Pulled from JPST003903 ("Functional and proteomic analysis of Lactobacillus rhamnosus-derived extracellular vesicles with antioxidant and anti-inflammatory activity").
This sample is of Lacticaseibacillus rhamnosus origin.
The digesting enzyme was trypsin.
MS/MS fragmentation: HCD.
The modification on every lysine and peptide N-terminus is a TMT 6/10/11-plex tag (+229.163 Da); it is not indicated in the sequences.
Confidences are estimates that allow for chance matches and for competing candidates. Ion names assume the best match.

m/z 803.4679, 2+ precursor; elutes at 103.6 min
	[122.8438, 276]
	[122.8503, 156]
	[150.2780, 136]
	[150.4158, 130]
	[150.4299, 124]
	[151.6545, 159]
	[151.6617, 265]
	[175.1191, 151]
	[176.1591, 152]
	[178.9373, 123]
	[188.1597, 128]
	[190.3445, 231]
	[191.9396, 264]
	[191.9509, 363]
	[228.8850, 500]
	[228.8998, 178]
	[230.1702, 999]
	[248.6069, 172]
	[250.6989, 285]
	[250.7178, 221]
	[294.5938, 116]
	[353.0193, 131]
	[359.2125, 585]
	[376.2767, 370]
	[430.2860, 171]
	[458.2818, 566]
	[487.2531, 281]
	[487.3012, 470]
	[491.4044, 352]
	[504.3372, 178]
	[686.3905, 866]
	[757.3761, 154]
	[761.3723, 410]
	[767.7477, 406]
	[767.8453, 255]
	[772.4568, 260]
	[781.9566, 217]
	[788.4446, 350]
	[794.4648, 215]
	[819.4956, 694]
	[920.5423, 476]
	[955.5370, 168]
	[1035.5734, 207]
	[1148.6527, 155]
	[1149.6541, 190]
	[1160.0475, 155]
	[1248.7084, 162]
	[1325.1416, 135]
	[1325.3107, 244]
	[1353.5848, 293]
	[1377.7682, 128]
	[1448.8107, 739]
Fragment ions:
| m/z | ion |
|---|---|
| 376.2767 | y1 |
| 504.3372 | y2 |
| 819.4956 | y5 |
| 920.5423 | y6 |
| 1035.5734 | y7 |
| 1148.6527 | y8 |
| 359.2125 | b1 |
| 458.2818 | b2 |
| 686.3905 | b4 |
| 955.5370 | b7 |
| 487.3012 | y2-NH3 |
| 430.2860 | a2 |
| 794.4648 | p-H2O 2+ |
| 230.1702 | intact tag |
| 1149.6541 | y8 13C |
Proposed peptide: EVLDTPAFQK, confident
Formula: C68[13C]8H122N14[15N]2O21
Calculated mass: 1604.9180 Da
Bonds covered: 8 of 9
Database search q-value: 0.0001
Source protein: DNA translocase FtsK (CYJ91_00625, A0AAP8J261)
Residues: 450-459
Protein's organism: Lacticaseibacillus rhamnosus
Observed mass: 1604.921 Da